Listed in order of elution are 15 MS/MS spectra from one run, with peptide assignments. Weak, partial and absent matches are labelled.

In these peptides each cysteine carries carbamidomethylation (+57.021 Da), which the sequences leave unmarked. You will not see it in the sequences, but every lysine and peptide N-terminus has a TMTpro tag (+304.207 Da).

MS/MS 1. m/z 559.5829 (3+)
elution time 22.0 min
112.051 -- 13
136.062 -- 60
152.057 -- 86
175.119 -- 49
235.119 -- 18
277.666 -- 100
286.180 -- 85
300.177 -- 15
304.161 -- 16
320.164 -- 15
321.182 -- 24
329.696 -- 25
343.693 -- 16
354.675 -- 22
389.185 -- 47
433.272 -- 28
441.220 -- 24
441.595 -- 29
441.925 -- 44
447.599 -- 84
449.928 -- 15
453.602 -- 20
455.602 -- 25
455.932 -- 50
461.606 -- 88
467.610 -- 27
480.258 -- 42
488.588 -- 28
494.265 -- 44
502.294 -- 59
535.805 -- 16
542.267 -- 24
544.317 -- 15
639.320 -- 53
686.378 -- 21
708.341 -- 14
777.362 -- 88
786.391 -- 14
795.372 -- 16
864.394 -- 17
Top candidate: GAAAT(ph)TT(ph)PTEHR
Confidence: 0.55
Not ruled out: GAAAT(ph)T(ph)TPTEHR, 0.25; GAAATT(ph)T(ph)PTEHR, 0.05
Assigned peaks (best match): 639.320 y5, 175.119 y1, 433.272 b2, 542.267 y4, 441.220 y3, 320.164 y5^2+

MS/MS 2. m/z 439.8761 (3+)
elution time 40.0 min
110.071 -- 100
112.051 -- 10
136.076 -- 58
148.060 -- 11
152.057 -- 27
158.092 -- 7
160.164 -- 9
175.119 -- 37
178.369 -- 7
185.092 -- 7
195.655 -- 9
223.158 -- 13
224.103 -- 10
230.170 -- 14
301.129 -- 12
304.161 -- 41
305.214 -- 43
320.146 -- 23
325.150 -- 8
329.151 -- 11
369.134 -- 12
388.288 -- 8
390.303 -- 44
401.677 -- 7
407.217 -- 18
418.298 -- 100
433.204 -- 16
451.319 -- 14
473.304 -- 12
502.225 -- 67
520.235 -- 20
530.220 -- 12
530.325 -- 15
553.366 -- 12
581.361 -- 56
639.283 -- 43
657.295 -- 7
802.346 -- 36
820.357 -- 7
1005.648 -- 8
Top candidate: IYHS(ph)EER
Confidence: 0.99
Modified residues: phosphorylation on S4; Calculated monoisotopic mass: 1316.6087 Da; Matched intensity: 75%; Cleavages seen: 5 of 6
Assigned peaks: 418.298 b1, 110.071 imm H, 502.225 y4-H3PO4, 136.076 imm Y, 581.361 b2, 390.303 a1, 639.283 y5-H3PO4, 305.214 tag ion, 304.161 y2, 175.119 y1, 802.346 y6-H3PO4, 320.146 y5-H3PO4^2+, 407.217 prec-H3PO4^3+, 433.204 y3, 369.134 y5^2+, 301.129 YH internal, 553.366 a2, 158.092 y1-NH3, 401.677 y6-H3PO4^2+

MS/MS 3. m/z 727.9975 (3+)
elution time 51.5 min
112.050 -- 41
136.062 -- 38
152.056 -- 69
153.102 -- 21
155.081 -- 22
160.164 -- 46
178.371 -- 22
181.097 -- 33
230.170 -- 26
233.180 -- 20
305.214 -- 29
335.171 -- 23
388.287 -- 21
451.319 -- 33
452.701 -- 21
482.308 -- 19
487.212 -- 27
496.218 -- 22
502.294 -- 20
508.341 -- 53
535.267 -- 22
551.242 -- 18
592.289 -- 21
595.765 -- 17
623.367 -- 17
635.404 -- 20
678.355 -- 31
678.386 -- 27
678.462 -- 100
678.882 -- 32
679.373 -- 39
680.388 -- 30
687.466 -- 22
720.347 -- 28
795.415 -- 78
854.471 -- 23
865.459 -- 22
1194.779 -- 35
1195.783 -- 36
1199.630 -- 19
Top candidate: DDGQS(ph)DSQAVDGDGK
Confidence: 0.90
Not ruled out: DDGQSDS(ph)QAVDGDGK, 0.10
Modified residues: phosphorylation on S5; Calculated monoisotopic mass: 2180.9720 Da; Matched intensity: 25%; Cleavages seen: 8 of 14
Assigned peaks (best match): 795.415 y5, 508.341 y2, 451.319 y1, 680.388 y4, 305.214 tag ion, 720.347 b4, 535.267 b2, 592.289 b3, 623.367 y3

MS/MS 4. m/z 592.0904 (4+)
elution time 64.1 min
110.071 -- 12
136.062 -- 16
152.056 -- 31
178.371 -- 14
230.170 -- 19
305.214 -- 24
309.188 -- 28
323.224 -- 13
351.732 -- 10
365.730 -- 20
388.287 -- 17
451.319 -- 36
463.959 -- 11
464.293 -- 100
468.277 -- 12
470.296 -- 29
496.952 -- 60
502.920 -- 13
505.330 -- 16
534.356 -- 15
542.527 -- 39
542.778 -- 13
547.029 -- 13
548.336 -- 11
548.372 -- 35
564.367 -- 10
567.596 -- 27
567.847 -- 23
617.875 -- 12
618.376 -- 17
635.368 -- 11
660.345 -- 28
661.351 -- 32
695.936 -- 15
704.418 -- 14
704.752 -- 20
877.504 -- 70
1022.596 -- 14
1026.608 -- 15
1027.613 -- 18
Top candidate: RSS(ph)IIKDPSNQK
Confidence: 0.55
Not ruled out: RS(ph)SIIKDPSNQK, 0.30
Assigned peaks (best match): 877.504 y5, 496.952 b7^3+, 451.319 y1, 309.188 b3-H3PO4^2+, 567.596 prec-H3PO4^4+, 305.214 tag ion, 567.847 prec-H3PO4^4+ 13C, 365.730 b4-H3PO4^2+, 695.936 b7-H3PO4^2+, 704.418 y7-NH3^2+

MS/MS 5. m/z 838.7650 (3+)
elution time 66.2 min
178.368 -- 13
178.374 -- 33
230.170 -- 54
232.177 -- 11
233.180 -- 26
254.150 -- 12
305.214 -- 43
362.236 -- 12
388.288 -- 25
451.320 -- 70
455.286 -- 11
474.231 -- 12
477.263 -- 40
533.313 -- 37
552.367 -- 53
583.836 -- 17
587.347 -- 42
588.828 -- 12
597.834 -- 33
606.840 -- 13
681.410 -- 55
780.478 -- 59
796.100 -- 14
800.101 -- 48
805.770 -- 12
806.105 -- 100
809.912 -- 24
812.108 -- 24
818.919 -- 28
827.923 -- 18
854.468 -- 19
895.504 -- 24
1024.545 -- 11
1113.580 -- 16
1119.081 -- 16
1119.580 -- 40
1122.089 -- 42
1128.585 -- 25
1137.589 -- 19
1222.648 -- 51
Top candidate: GDKSS(ph)EPTEDVETK
Confidence: 0.65
Not ruled out: GDKS(ph)SEPTEDVETK, 0.30
Assigned peaks (best match): 806.105 prec-H3PO4^3+, 451.320 y1, 780.478 y4, 681.410 y3, 552.367 y2, 1222.648 y8, 305.214 tag ion, 477.263 b2, 533.313 b5-H3PO4^2+, 597.834 b6-H3PO4^2+, 818.919 b10-H3PO4^2+, 895.504 y5, 362.236 b1, 1024.545 y6, 455.286 b3^2+

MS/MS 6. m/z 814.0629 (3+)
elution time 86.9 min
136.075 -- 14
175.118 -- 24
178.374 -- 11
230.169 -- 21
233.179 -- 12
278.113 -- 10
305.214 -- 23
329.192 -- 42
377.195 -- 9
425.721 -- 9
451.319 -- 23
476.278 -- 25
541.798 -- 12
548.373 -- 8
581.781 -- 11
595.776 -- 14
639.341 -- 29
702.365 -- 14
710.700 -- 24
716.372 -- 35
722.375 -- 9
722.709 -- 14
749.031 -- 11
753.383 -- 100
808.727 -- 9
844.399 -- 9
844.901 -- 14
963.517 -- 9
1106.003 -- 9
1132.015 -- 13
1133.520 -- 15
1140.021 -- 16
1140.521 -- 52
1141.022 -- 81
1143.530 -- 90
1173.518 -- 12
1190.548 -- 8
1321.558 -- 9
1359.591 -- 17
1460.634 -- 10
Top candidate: GGGYNPLTGEGGGTCSWRPGR
Confidence: 0.90
Modified residues: only the fixed ones; Calculated monoisotopic mass: 2439.1674 Da; Matched intensity: 43%; Cleavages seen: 8 of 20
Assigned peaks: 753.383 b5, 329.192 y3, 639.341 b4, 476.278 b3, 175.118 y1, 305.214 tag ion, 1359.591 y13-NH3, 1133.520 y10, 595.776 y11^2+, 844.901 y16^2+ 13C, 136.075 imm Y, 1173.518 y11-NH3, 278.113 GGY internal, 1460.634 y14-NH3, 844.399 y16^2+, 963.517 b7, 1190.548 y11

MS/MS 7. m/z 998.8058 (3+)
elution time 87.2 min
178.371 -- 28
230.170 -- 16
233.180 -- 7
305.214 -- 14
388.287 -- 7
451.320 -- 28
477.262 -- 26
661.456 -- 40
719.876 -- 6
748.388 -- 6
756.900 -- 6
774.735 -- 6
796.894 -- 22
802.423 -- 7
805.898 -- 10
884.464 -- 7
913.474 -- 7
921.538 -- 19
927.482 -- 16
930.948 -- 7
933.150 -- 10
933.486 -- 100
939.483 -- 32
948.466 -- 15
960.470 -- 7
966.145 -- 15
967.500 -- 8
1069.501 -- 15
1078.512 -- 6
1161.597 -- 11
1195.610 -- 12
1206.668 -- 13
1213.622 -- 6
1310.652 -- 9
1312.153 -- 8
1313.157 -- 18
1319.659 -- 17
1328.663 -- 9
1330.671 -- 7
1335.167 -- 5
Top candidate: GDHNRT(ph)LDRS(ph)GDLGDMEPLK
Confidence: 0.90
Modified residues: phosphorylation on T6 and phosphorylation on S10; Calculated monoisotopic mass: 2993.3964 Da; Matched intensity: 31%; Cleavages seen: 6 of 19
Assigned peaks: 661.456 y3, 451.320 y1, 477.262 b2, 921.538 y5, 966.145 prec-H3PO4^3+, 305.214 tag ion, 1206.668 y8, 1195.610 b8-H3PO4, 967.500 b6-H3PO4, 802.423 y12-H3PO4^2+, 884.464 b5

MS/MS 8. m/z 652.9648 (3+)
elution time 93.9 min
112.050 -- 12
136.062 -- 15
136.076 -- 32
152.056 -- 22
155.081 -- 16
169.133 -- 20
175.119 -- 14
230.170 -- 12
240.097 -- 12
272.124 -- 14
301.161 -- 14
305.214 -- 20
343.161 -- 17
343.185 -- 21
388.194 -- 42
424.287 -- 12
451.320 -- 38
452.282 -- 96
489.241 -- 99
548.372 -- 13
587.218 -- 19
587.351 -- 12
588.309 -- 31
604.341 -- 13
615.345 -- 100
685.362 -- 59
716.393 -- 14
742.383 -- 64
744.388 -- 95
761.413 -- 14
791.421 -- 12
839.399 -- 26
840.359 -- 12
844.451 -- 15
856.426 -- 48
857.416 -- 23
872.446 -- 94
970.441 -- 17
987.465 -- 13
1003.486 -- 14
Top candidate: FYEQMNGPVTSGS(ph)R
Confidence: 0.95
Modified residues: phosphorylation on S13; Calculated monoisotopic mass: 1955.8773 Da; Matched intensity: 77%; Cleavages seen: 8 of 13
Assigned peaks: 615.345 b2, 489.241 y5-H3PO4, 452.282 b1, 744.388 b3, 872.446 b4, 742.383 y8-H3PO4, 685.362 y7-H3PO4, 856.426 y9-H3PO4, 388.194 y4-H3PO4, 136.076 imm Y, 588.309 y6-H3PO4, 343.185 y7-H3PO4^2+, 305.214 tag ion, 587.218 y5, 155.081 GP internal, 844.451 a4, 716.393 a3, 1003.486 b5, 175.119 y1, 301.161 y3-H3PO4, 987.465 y10-H3PO4, 587.351 a2, 840.359 y8, 424.287 a1

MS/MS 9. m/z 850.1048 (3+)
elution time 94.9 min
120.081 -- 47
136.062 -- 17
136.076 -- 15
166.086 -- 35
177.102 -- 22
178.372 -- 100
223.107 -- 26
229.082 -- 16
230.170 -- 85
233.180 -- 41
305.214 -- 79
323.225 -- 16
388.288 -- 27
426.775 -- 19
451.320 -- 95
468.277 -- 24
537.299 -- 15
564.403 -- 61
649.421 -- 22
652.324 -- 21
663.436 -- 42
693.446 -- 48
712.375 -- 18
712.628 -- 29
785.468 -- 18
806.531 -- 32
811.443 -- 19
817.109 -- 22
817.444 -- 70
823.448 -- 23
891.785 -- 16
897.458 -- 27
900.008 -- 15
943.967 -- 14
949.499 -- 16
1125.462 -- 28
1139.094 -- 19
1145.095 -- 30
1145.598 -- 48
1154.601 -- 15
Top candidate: YS(ph)DNDEDSKIELK
Confidence: 0.99
Modified residues: phosphorylation on S2; Calculated monoisotopic mass: 2547.2927 Da; Matched intensity: 43%; Cleavages seen: 8 of 12
Assigned peaks: 451.320 y1, 305.214 tag ion, 817.444 prec-H3PO4^3+, 564.403 y2, 693.446 y3, 663.436 y6^2+, 806.531 y4, 1125.462 b7-H3PO4, 468.277 b1, 652.324 b3-H3PO4, 785.468 y8^2+, 900.008 y10^2+, 537.299 b2-H3PO4, 136.076 imm Y, 943.967 b11-H3PO4^2+

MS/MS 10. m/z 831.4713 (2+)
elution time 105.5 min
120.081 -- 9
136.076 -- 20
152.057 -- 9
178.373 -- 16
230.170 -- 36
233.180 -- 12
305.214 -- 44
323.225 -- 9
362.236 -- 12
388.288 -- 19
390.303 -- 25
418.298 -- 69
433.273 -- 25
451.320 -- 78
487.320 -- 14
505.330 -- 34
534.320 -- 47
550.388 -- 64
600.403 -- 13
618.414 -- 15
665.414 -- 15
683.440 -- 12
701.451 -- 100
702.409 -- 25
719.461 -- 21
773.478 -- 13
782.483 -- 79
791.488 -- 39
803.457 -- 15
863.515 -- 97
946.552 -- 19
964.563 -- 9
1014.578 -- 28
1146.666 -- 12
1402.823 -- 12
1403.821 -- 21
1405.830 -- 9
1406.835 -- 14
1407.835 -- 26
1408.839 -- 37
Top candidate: LSLT(ph)PTDVK
Confidence: 0.95
Modified residues: phosphorylation on T4; Calculated monoisotopic mass: 1660.9298 Da; Matched intensity: 60%; Cleavages seen: 7 of 8
Assigned peaks: 701.451 b4-H3PO4, 863.515 y5, 782.483 prec-H3PO4^2+, 451.320 y1, 418.298 b1, 550.388 y2, 305.214 tag ion, 505.330 b2, 1014.578 b7-H3PO4, 390.303 a1, 946.552 y6-H3PO4, 618.414 b3, 665.414 y3, 487.320 b2-H2O, 600.403 b3-H2O, 1146.666 y8-H3PO4

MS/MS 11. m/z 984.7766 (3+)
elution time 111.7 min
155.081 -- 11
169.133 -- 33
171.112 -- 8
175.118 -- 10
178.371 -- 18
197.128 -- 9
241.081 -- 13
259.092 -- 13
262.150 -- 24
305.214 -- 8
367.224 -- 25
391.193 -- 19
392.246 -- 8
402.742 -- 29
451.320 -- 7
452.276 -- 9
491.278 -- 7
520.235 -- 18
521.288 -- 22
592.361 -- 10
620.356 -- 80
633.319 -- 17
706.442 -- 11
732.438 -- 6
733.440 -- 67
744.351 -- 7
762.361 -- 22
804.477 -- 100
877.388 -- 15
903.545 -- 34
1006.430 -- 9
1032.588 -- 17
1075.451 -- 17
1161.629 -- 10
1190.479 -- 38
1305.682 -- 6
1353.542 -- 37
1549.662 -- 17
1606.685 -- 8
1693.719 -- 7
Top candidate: SEVIAVEESGPVYDS(ph)EDELEESR
Confidence: 0.99
Modified residues: phosphorylation on S15; Calculated monoisotopic mass: 2951.3133 Da; Matched intensity: 86%; Cleavages seen: 17 of 22
Assigned peaks: 804.477 b5, 620.356 b3, 733.440 b4, 1190.479 y10-H3PO4, 1353.542 y11-H3PO4, 903.545 b6, 169.133 PV-CO internal, 262.150 y2, 521.288 b2, 762.361 y6, 391.193 y3, 520.235 y4, 1549.662 y13-H3PO4, 1075.451 y9-H3PO4, 1032.588 b7, 633.319 y5, 877.388 y7, 259.092 EE internal, 241.081 EE-H2O internal, 155.081 GP internal, 175.118 y1, 592.361 a3, 1161.629 b8, 1006.430 y8, 197.128 PV internal, 392.246 b1, 1606.685 y14-H3PO4, 305.214 tag ion, 171.112 AV internal, 1693.719 y15-H3PO4, 744.351 y6-H2O, 1305.682 b10

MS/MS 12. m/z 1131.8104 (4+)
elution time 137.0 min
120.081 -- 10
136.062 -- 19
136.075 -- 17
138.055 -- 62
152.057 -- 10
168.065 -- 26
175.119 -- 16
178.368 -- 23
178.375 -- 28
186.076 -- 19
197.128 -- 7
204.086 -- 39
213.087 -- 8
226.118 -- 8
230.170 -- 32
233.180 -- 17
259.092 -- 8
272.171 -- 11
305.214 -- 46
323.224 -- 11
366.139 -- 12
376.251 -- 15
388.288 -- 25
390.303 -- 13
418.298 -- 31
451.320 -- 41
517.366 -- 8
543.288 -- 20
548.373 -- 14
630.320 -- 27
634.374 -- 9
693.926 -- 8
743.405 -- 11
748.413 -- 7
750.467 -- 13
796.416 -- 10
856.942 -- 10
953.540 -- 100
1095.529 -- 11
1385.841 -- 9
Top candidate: ISENYS(ph)DKS(ph)DVENADESSSSILKPLISPAAER
Confidence: 0.10
Not ruled out: ISENYS(ph)DKSDVENADESSSS(ph)ILKPLISPAAER, 0.10; ISENYS(ph)DKSDVENADESSS(ph)SILKPLISPAAER, 0.10; ISENYS(ph)DKSDVENADES(ph)SSSILKPLISPAAER, 0.10
Assigned peaks (best match): 953.540 y9, 305.214 tag ion, 418.298 b1, 630.320 y6, 543.288 y5, 136.075 imm Y, 175.119 y1, 390.303 a1, 743.405 y7, 1095.529 b7-H3PO4, 634.374 b3, 1385.841 y10, 748.413 b4

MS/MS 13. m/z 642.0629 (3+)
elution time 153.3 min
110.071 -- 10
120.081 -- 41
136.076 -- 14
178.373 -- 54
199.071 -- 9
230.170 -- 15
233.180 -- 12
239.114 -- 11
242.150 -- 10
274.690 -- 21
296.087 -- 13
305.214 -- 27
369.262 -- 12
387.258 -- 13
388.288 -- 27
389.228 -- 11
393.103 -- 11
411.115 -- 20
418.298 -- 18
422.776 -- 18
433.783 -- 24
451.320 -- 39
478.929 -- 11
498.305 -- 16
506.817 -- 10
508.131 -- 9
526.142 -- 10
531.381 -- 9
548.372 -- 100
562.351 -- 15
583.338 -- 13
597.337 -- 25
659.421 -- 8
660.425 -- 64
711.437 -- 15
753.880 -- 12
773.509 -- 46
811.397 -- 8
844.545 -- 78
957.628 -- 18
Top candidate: LLELALQQYPK
Confidence: 0.99
Modified residues: only the fixed ones; Calculated monoisotopic mass: 1923.1690 Da; Matched intensity: 51%; Cleavages seen: 9 of 10
Assigned peaks: 548.372 y2, 844.545 b5, 660.425 b3, 773.509 b4, 451.320 y1, 305.214 tag ion, 274.690 y2^2+, 418.298 b1, 957.628 b6, 711.437 y3, 136.076 imm Y, 242.150 LQ internal, 531.381 b2

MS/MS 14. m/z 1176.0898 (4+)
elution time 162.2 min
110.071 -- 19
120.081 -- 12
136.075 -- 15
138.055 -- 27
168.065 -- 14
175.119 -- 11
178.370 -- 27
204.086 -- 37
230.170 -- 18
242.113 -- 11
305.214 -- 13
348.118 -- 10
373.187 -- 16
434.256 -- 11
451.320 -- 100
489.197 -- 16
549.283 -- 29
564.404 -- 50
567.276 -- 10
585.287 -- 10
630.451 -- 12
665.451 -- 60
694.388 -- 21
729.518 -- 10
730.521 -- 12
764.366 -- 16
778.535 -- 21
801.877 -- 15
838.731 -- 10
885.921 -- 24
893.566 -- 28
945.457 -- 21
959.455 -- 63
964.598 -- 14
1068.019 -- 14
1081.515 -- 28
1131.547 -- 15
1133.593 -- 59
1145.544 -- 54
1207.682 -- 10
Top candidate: EDGTWGTEHREPAFPFQPGSITEVCITFDQADLTIK
Confidence: 0.90
Modified residues: only the fixed ones; Calculated monoisotopic mass: 4700.3354 Da; Matched intensity: 62%; Cleavages seen: 15 of 35
Assigned peaks: 451.320 y1, 959.455 b14^2+, 665.451 y3, 1145.544 b17^2+, 564.404 y2, 549.283 b2, 893.566 y5, 1081.515 b16^2+, 885.921 b13^2+, 778.535 y4, 110.071 imm H, 373.187 PFQ internal, 801.877 b11^2+, 964.598 y6, 305.214 tag ion, 120.081 imm F, 434.256 b1, 242.113 PGS internal, 1207.682 y8, 585.287 PGSITE internal, 567.276 b12^3+

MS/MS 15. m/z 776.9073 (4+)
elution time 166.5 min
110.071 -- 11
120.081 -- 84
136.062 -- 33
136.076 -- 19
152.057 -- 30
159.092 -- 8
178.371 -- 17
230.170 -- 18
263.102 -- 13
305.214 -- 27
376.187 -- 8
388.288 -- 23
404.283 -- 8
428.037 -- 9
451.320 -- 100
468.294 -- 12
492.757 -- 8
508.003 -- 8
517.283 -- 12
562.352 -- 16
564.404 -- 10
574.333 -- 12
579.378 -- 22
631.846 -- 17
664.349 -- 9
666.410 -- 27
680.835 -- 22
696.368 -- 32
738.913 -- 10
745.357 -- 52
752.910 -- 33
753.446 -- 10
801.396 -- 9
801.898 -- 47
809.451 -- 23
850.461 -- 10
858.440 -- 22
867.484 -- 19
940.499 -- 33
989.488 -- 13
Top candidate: KS(ph)EPDDELLFDFLNSSQK
Confidence: 0.99
Modified residues: phosphorylation on S2; Calculated monoisotopic mass: 3103.5936 Da; Matched intensity: 74%; Cleavages seen: 11 of 17
Assigned peaks: 451.320 y1, 120.081 imm F, 745.357 b7^2+, 801.898 b8^2+, 940.499 b11-H3PO4^2+, 752.910 b8-H3PO4^2+, 696.368 b7-H3PO4^2+, 666.410 y3, 305.214 tag ion, 809.451 b9-H3PO4^2+, 858.440 b9^2+, 579.378 y2, 680.835 b6^2+, 867.484 y5, 631.846 b6-H3PO4^2+, 562.352 y2-NH3, 989.488 b11^2+, 263.102 FD internal, 468.294 b3-H3PO4^2+, 574.333 b5-H3PO4^2+, 517.283 b3^2+, 850.461 y5-NH3, 753.446 y4, 376.187 LFD internal

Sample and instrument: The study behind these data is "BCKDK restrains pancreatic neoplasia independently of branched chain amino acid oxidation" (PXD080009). Source organism: Mus musculus. The sample: material: pancreas tissue; extract: phosphopeptide enrichment (Fe-NTA). Digestion of the proteins employed trypsin. Mass spectrometer: Orbitrap Fusion Lumos. Fragmentation method: HCD.